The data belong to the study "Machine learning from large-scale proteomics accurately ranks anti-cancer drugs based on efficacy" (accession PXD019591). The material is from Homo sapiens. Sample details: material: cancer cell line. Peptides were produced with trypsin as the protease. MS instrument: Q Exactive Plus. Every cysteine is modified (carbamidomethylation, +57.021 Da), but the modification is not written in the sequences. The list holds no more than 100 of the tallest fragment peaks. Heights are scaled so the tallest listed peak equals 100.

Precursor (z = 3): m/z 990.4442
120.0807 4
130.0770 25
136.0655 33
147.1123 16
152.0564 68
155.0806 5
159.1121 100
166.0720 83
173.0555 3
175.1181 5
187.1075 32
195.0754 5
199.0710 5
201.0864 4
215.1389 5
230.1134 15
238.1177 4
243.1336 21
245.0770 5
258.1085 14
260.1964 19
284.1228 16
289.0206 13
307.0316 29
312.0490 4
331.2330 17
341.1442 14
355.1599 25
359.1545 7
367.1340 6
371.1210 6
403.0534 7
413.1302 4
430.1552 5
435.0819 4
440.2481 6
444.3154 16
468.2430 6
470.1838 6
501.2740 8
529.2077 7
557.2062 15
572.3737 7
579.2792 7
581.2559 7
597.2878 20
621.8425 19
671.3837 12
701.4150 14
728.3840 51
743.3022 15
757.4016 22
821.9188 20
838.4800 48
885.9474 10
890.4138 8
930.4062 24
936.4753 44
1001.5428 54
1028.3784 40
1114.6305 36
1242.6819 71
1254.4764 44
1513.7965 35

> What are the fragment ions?
147.1123 = y1+ +K, 260.1964 = y2+ +L, 331.2330 = y3+ +A, 444.3154 = y4+ +L, 572.3737 = y5+ +Q, 701.4150 = y6+ +E, 838.4800 = y7+ +H, 1001.5428 = y8+ +Y, 501.2740 = y8++, 1114.6305 = y9+ +L, 1242.6819 = y11+ +GA, 621.8425 = y11++, 671.3837 = y12++ +V, 1513.7965 = y14+ +GD, 757.4016 = y14++, 821.9188 = y15++ +E, 885.9474 = y16++ +Q, 936.4753 = y17++ +T, 187.1075 = b2+ +SV, 359.1545 = b4+ +GD, 341.1442 = b4-H2O+, 470.1838 = b5-H2O+, 743.3022 = b7-H3PO4+, 159.1121 = a2+, 173.0555 = int. GD, 230.1134 = int. QT, 245.0770 = int. DE, 258.1085 = int. EQ, 430.1552 = int. QEGD

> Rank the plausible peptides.
1) SVGDES(ph)WEQTQEGDVGALYHEQLALK	0.95

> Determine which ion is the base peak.
The m/z 159.1121 peak is a2+, meaning the first 2 residues (SV), charge 1+, minus CO.

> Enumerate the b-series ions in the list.
b2 and b4.

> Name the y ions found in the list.
y1, y2, y3, y4, y5, y6, y7, y8, y9, y11, y12, y14, y15, y16 and y17.

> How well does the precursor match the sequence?
Theoretical m/z = 990.4449, thus error = -0.7 ppm.